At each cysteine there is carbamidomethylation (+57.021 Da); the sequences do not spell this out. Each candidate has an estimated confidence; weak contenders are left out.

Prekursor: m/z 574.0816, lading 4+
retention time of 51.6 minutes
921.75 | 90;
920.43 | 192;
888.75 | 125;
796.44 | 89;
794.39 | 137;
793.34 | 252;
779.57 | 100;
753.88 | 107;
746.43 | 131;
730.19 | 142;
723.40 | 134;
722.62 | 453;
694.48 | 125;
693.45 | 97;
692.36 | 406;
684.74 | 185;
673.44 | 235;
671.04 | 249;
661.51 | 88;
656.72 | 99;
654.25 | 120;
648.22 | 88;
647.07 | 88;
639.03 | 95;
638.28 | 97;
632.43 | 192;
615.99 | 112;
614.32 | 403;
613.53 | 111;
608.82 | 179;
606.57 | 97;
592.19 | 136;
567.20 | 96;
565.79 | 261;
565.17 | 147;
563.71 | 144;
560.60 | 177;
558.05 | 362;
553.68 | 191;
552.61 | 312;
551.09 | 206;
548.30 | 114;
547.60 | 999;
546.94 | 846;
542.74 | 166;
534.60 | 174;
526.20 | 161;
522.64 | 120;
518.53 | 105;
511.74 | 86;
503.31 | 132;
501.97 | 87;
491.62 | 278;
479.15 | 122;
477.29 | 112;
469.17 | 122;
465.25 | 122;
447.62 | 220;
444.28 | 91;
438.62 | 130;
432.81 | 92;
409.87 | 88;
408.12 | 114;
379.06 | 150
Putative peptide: KLLVPGKIQHILCTGNLCTK - high, 99%
Modifications: only the fixed ones
Monoisotopic mass: 2292.2810 Da
From protein: Vacuolar protein sorting-associated protein 29 (VPS29, Q9UBQ0)
Measured neutral mass: 2292.297 Da
Residues whose order the peaks leave open: K1-V4, P5-K7, I8-H10, G15-L17, C18-K20
Annotation:
* 408.12 = y3
* 558.05 = b10++
* 614.32 = b11++ or y16+++
* 671.04 = b12++
* 692.36 = y6
* 693.45 = y6 iso1
* 722.62 = y19+++ or y12++
* 779.57 = y13++
* 793.34 = y7
* 794.39 = y7 iso1
* 920.43 = y16++

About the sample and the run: Organism of origin: Homo sapiens. Conditions of this sample: material: cultured cells; health: colorectal cancer; mixed cell lines: SW480 (non-metastatic) and SW620 (metastatic). Protein cleavage by trypsin. MS used: LTQ Orbitrap Velos. Fragments were measured at unit resolution, so match them within 0.5 m/z.